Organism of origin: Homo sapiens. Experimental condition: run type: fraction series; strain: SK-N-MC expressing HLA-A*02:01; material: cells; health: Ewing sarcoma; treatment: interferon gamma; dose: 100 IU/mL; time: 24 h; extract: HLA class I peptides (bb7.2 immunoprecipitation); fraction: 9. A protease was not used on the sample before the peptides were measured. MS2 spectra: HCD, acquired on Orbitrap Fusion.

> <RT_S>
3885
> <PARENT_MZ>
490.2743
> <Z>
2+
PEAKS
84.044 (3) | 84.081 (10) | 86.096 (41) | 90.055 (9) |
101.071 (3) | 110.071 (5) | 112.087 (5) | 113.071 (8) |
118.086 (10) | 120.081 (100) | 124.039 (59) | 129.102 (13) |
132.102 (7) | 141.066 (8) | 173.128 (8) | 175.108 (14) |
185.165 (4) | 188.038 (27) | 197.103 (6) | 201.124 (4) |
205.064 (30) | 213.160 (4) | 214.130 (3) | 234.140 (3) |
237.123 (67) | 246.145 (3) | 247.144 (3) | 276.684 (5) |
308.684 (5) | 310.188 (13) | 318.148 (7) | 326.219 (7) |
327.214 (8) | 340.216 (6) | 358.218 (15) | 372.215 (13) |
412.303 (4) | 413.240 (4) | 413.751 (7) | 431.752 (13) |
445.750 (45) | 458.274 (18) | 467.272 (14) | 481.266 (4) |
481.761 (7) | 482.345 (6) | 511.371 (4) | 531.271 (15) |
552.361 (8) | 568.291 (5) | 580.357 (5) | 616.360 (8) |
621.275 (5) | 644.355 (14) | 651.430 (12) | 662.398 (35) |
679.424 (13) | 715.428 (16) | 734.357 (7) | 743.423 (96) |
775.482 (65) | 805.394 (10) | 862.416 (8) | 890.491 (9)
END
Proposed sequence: GM(ox)LGRIVFA
Certainty: 99%
Mods: oxidation on M2; Molecular formula: C44H74N12O11S; Theoretical neutral mass: 978.5321 Da; Share of listed intensity explained: 67%; Cleavages seen: 6 of 8; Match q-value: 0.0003; Protein match: RUS family member 1 (RUSF1, Q96GQ5); Species: Homo sapiens
Ion assignments: 86.10 imm(L/I), 90.06 y1, 112.09 imm(R-17), 120.08 imm(F), 141.07 b2-64, 185.17 IV-28 internal, 205.06 b2, 213.16 IV internal, 214.13 GR internal, 237.12 y2, 247.14 VF internal, 318.15 b3, 327.21 LGR internal, 372.22 b7^2, 445.75 b8^2, 458.27 precursor-64^2, 467.27 b5-64, 481.27 precursor-18^2, 481.76 precursor-17^2, 531.27 b5, 580.36 b6-64, 616.36 a6, 644.36 b6, 662.40 y6, 679.42 b7-64, 715.43 a7, 743.42 b7, 775.48 y7, 890.49 b8